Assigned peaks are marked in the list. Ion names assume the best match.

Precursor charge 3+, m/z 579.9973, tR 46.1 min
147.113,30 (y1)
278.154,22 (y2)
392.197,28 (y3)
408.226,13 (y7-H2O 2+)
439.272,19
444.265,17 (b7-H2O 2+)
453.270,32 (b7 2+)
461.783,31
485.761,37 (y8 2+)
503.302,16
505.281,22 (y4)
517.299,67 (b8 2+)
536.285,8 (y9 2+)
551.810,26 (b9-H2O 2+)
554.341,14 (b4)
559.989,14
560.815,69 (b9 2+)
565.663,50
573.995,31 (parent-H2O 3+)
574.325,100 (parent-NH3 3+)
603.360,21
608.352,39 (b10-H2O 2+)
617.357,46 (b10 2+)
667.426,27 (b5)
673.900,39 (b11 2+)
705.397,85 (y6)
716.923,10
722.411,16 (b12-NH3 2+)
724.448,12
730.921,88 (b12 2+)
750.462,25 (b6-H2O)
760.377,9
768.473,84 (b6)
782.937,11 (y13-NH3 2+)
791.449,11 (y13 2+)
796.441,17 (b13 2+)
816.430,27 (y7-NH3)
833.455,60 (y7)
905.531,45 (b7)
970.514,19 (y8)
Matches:
#1 (+43.01)-ILRQLTHQSIINMK [probable, 85%]
#2 anything else [outside chance, 15%]
Modifications: carbamylation on the N-terminus
Precursor error: -1.1 ppm
Cleavages seen: 11 of 13
Precursor neutral mass: 1736.970 Da
Residues the ladder does not order: L2-Q4

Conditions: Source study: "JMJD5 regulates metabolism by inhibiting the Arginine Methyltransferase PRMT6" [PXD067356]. The study's record names Homo sapiens and Mus musculus. The sample: genotype: JMJD5 wild type. Protein digestion was performed with trypsin. Recorded with HCD fragmentation (instrument: Orbitrap Fusion Lumos).